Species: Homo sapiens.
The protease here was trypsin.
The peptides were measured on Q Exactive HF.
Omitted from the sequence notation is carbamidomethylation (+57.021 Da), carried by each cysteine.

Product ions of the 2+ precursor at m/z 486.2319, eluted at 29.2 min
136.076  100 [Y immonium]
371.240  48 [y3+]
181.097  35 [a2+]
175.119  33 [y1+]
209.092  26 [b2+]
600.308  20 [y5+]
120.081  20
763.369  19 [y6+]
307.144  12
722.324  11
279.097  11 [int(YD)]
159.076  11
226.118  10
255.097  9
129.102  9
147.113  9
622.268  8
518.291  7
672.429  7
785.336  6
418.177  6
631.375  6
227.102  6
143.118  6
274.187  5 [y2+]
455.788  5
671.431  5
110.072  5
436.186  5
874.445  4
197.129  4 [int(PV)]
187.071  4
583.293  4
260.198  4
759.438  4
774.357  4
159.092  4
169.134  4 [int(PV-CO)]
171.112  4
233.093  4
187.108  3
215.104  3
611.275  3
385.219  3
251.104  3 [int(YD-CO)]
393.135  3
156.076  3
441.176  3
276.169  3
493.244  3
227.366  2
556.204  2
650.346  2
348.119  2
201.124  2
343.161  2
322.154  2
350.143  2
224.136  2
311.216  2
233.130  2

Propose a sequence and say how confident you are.
(-17.03)-QPYDNPVR - 98%

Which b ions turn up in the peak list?
b2.

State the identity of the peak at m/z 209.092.
The ion observed at m/z 209.092 is b2+. It represents the first 2 residues (QP), charge 1+.